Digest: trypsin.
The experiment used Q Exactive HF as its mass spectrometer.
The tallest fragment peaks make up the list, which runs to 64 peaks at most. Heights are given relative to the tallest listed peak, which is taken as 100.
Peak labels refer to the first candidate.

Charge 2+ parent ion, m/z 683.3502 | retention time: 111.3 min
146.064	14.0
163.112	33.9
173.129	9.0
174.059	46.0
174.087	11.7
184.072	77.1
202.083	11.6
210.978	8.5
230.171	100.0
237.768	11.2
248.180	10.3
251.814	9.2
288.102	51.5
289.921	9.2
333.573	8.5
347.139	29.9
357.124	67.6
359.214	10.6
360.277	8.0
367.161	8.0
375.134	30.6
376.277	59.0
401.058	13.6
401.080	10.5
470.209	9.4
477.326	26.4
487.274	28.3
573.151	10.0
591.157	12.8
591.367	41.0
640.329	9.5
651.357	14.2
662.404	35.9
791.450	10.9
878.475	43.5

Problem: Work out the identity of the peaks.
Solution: 146.06 a1, 174.06 b1, 174.09 NS-CO internal, 184.07 NS-H2O internal, 202.08 NS internal, 230.17 tag ion, 288.10 b2, 347.14 a3, 357.12 b3-H2O, 375.13 b3, 376.28 y1, 470.21 b4-H2O, 477.33 y2, 591.37 y3, 662.40 y4, 791.45 y5, 878.48 y6

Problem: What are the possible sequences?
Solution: [+42.0106]-MNSLSEANTK[+229.1629]
Confidence: 99%